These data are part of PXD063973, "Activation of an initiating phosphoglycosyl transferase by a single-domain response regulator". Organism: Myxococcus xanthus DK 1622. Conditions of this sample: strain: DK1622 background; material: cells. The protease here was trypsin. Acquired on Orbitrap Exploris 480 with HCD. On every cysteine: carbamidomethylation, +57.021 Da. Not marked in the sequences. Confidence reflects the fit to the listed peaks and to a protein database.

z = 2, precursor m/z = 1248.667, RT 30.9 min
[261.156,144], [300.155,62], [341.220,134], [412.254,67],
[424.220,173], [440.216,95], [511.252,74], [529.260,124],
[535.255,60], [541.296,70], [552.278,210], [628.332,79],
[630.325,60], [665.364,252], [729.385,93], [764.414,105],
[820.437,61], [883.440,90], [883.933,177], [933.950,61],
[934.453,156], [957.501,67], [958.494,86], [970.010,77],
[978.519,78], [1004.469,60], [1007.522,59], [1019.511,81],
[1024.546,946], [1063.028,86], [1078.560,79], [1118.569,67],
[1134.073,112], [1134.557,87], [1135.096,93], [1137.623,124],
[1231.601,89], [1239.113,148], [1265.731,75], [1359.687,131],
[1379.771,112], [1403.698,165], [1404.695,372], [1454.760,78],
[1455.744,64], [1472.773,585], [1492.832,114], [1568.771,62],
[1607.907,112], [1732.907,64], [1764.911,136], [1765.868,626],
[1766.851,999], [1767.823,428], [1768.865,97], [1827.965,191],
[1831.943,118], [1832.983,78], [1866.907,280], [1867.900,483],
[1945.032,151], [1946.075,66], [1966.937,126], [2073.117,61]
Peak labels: {"y(2) +NK": 261.16, "y(3) +Y": 424.22, "y(4) +Q": 552.28, "y(5) +I": 665.36, "y(8) +PYV": 1024.55, "y(9) +I": 1137.62, "y(10) +K": 1265.73, "y(11) +N": 1379.77, "y(12) +L": 1492.83, "y(13) +D": 1607.91, "y(15) +GY": 1827.97, "y(16)^2 +Q": 978.52, "y(18)^2 +AE": 1078.56, "y(19)^2 +L": 1135.10, "b(3) +INL": 341.22, "b(4) +A": 412.25, "b(5) +E": 541.30, "b(9)": 1004.47, "b(11) +LN": 1231.60, "b(12) +K": 1359.69, "b(13) +I": 1472.77, "b(15) +PY": 1732.91, "b(16) +V": 1831.94, "b(17) +I": 1945.03, "b(18) +Q": 2073.12, "b(19)^2 +Y": 1118.57, "y(4)-17": 535.26, "y(8)-17": 1007.52, "y(16)-17^2": 970.01, "b(13)-18": 1454.76, "b(13)-17": 1455.74}
Candidate peptides: {"INLAEQGYDLNKIPYVIQYNK": "90%"}
Elemental formula: C115H178N28O34 | Monoisotopic mass: 2495.3060 Da | Protein match: Mutual gliding-motility protein MglA (mglA, Q1DB04) | Species: Myxococcus xanthus | Neutral mass: 2495.319 Da
Likely co-fragmented peptide: LDAASAVTPTYPYWHQLGFAER (2+), giving b(3) 300.16, b(6) 529.26, b(7) 628.33, y(7) 820.44